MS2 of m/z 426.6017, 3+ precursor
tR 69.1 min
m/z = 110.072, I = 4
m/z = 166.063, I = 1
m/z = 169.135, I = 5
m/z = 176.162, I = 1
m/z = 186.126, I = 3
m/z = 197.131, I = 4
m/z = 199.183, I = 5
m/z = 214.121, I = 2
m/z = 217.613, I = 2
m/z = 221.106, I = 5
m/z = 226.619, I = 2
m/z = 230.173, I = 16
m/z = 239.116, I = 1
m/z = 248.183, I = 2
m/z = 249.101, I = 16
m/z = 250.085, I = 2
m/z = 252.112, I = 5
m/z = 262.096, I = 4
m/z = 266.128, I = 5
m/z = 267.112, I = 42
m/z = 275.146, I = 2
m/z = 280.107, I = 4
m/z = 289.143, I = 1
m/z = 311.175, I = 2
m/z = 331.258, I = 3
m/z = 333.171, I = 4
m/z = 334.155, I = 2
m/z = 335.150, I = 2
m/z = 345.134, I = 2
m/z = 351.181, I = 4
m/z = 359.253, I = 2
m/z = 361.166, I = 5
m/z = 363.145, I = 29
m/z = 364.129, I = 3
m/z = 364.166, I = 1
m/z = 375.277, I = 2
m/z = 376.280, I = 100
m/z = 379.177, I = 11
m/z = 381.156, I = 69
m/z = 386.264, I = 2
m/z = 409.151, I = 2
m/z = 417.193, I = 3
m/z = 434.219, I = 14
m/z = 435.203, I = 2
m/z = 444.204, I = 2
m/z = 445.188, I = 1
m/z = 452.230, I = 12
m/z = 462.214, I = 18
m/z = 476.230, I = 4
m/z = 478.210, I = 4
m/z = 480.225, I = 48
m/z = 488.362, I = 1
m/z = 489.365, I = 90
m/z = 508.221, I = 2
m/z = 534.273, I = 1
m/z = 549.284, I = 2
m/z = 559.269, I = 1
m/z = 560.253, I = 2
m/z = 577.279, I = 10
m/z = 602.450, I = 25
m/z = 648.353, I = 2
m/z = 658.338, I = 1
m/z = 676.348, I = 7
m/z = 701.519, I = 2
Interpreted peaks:
m/z 376.280: y1
m/z 489.365: y2
m/z 602.450: y3
m/z 701.519: y4
m/z 267.112: b2
m/z 381.156: b3
m/z 480.225: b4
m/z 577.279: b5
m/z 289.143: b5^2+
m/z 676.348: b6
m/z 359.253: y1-NH3
m/z 249.101: b2-H2O
m/z 363.145: b3-H2O
m/z 364.129: b3-NH3
m/z 462.214: b4-H2O
m/z 559.269: b5-H2O
m/z 560.253: b5-NH3
m/z 658.338: b6-H2O
m/z 239.116: a2
m/z 452.230: a4
m/z 549.284: a5
m/z 648.353: a6
m/z 169.135: internal VP-CO
m/z 186.126: internal NV-CO
m/z 197.131: internal VP
m/z 214.121: internal NV
m/z 252.112: internal HN
m/z 311.175: internal NVP
m/z 351.181: internal HNV
m/z 110.072: immonium H
m/z 230.173: tag ion
Likeliest peptide: EHNVPVIIK(+229.16), probability 0.99
Calculated monoisotopic mass: 1276.7706 Da | Precursor error: +9.9 ppm | Explained intensity: 83% | Bonds covered: 7 of 8 | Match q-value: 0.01 | Protein match: CO dehydrogenase/acetyl-CoA synthase delta subunit, TIM barrel (Dhaf_2796, B8FXA1) | Position in protein: 196-204

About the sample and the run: The sample comes from Desulfitobacterium hafniense DCB-2. Experimental condition: strain: DCB-2; material: cells; extract: OFF-Gel peptide fraction; fraction: 08. Protease for the digest: trypsin. Note that the data were acquired on Orbitrap Fusion Lumos with HCD fragmentation.